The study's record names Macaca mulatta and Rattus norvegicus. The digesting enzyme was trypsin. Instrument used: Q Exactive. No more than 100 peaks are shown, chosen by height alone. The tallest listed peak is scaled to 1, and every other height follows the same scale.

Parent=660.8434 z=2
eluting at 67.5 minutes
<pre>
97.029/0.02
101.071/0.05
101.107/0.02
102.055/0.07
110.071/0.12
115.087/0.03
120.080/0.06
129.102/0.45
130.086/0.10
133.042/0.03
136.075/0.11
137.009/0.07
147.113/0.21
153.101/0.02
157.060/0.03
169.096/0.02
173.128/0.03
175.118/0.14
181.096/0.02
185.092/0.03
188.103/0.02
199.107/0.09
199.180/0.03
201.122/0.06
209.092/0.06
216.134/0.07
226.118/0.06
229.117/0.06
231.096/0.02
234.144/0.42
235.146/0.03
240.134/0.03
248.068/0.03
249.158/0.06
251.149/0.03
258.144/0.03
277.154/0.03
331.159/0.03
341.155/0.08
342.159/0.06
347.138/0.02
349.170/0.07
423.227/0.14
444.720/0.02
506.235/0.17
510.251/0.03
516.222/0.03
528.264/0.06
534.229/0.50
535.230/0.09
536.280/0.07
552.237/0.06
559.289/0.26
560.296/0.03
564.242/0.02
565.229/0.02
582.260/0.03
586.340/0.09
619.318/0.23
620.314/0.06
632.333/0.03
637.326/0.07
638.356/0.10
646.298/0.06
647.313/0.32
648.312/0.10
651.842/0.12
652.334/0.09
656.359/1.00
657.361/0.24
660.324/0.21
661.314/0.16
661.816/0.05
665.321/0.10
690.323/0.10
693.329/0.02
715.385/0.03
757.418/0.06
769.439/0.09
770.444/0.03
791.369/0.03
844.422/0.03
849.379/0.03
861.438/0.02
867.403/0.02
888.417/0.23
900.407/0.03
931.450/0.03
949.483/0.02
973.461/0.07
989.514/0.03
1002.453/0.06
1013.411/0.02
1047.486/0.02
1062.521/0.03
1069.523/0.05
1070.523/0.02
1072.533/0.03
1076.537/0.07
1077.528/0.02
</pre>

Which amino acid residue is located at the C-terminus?
Lysine (K)

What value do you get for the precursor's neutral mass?
1319.672 Da, which is the difference m/z − 1.00728 multiplied by 2.

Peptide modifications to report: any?
Nope.

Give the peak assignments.
147.11 = y1, 234.14 = y2, 349.17 = y3, 656.36 = y6, 769.44 = y7, 552.24 = b5, 665.32 = b6, 129.10 = y1-H2O, 130.09 = y1-NH3, 216.13 = y2-H2O, 331.16 = y3-H2O, 638.36 = y6-H2O, 209.09 = b2-H2O, 534.23 = b5-H2O, 647.31 = b6-H2O, 1069.52 = b10-H2O, 102.06 = a1, 199.11 = a2, 637.33 = a6, 651.84 = precursor-H2O^2+, 652.33 = precursor-NH3^2+, 185.09 = internal PS, 201.12 = internal LD-CO, 229.12 = internal LD, 251.15 = internal HI, 510.25 = internal PPLDS, 536.28 = internal PSTHI, 101.11 = immonium K, 110.07 = immonium H, 235.15 = y2 iso1, 535.23 = b5-H2O iso1, 648.31 = b6-H2O iso1, 657.36 = y6 iso1, 770.44 = y7 iso1, 1070.52 = b10-H2O iso1

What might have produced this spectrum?
EPSTHIPPLDSK
Estimated confidence: very high

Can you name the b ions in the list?
b5 and b6.